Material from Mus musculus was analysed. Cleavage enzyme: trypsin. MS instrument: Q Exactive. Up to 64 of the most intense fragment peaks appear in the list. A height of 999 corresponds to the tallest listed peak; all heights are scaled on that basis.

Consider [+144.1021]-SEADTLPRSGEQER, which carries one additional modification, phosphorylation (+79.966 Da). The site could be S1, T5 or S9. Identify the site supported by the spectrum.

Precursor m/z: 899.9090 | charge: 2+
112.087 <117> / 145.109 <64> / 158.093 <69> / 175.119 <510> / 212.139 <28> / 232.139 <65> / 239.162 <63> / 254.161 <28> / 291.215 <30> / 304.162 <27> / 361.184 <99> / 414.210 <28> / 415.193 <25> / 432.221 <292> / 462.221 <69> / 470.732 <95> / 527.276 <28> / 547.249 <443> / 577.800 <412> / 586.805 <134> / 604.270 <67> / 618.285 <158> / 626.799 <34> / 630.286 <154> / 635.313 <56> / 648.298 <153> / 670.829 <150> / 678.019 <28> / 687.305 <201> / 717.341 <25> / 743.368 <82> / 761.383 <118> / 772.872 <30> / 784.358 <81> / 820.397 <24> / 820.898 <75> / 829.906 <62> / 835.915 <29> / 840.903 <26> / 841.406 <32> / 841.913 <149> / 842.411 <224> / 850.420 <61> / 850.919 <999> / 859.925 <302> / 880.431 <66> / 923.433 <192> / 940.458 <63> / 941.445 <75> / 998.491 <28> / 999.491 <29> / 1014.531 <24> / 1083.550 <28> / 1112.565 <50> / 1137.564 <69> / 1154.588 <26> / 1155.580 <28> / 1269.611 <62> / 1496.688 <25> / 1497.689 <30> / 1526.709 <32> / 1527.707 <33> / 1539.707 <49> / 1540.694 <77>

Modification site S9, peptide [+144.1021]-SEADTLPRS[+79.9663]GEQER. The signal assigned to b5 at 648.298, b6 at 761.383 and b8 at 1014.531 is compatible with S9 and not with T5. A modification at S9 accounts for b4 at 547.249, b5 at 648.298 and b6 at 761.383, whereas one at S1 does not.

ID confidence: confident
Matched peaks:
imm. R-NH3 112.087
tag ion 145.109
y1-NH3 158.093
y1 175.119
b1 232.139
int(PR) 254.161
y2 304.162
b2 361.184
b3-H2O 414.210
y3-NH3 415.193
b3 432.221
y8-H3PO4²⁺ 470.732
y9-H3PO4²⁺ 527.276
b4 547.249
y10-H3PO4²⁺ 577.800
y5 618.285
b5-H2O 630.286
b11-H3PO4²⁺ 635.313
b5 648.298
y12-H3PO4²⁺ 670.829
y6-H3PO4 687.305
b6-H2O 743.368
b6 761.383
prec-H3PO4²⁺ 850.919
y8-H3PO4 940.458
b8 1014.531
b9-H3PO4 1083.550
y10-H3PO4 1154.588
b11-H3PO4 1269.611
b13-H3PO4 1526.709
b13-H3PO4 isotope 1527.707